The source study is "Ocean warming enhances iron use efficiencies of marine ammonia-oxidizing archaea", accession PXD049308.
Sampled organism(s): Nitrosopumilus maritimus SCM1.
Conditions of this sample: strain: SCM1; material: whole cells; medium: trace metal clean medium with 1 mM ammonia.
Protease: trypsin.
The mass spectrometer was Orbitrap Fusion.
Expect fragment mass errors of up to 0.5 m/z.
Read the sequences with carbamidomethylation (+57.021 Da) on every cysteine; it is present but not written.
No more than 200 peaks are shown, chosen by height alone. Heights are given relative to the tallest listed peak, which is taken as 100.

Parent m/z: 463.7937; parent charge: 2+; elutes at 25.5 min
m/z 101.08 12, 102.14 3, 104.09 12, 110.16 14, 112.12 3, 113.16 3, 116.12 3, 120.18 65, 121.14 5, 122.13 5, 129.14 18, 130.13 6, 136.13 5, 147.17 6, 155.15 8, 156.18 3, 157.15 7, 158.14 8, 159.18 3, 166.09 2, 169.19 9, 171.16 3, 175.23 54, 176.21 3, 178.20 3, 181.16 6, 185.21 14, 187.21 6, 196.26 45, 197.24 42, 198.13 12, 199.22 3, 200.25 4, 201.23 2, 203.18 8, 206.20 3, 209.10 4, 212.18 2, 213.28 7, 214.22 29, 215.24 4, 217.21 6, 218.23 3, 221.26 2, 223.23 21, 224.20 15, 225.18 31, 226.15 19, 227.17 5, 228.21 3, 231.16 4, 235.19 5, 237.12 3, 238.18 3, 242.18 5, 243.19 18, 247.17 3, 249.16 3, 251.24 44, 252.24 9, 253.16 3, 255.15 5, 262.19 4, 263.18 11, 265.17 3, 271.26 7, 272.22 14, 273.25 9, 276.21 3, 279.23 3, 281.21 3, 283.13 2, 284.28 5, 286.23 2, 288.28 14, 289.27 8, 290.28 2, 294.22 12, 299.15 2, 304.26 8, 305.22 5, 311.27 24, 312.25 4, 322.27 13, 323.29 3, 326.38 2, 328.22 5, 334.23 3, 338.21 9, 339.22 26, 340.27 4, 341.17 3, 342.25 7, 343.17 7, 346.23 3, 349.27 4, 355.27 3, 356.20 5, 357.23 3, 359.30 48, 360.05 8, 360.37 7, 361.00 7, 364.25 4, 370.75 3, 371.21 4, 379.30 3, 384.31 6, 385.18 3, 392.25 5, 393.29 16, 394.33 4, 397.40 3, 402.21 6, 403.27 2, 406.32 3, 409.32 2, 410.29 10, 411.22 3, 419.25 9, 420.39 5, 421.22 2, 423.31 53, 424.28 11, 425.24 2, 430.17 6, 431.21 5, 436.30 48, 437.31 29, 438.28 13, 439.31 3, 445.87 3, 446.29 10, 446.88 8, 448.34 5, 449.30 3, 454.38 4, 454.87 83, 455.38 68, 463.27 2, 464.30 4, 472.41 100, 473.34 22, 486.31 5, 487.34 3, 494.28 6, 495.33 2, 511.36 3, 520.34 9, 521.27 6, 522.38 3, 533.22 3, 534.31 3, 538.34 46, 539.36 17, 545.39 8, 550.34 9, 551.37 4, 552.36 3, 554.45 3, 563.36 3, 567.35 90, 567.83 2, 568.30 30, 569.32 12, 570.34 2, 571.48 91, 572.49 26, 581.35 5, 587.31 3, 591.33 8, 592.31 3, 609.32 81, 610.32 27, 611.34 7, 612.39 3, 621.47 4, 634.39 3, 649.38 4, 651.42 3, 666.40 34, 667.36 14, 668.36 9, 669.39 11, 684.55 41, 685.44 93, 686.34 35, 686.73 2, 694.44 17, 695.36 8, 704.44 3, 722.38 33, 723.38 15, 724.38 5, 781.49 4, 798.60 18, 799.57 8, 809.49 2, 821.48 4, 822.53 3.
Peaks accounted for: 175.23 y1, 288.28 y2, 359.30 y3, 472.41 y4, 571.48 y5, 684.55 y6, 798.60 y7, 243.19 b2, 158.14 y1-NH3, 225.18 b2-H2O, 338.21 b3-H2O, 339.22 b3-NH3, 550.34 b5-H2O, 621.47 b6-H2O, 101.08 a1, 454.87 p-H2O++, 473.34 y4 isotope, 572.49 y5 isotope, 799.57 y7 isotope
First choice: QNIVLALR
Reliability: very high, 99%
PTMs: none; Formula: C41H75N13O11; Calculated monoisotopic mass: 925.5709 Da; Mass error: +2.1 ppm; Intensity explained: 25%; Bond coverage: 7 of 7; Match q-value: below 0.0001; Protein: Aminotransferase class V (Nmar_1763, A9A3V9); Protein's organism: Nitrosopumilus maritimus; Measured neutral mass: 925.573 Da; Residues the ladder does not order: none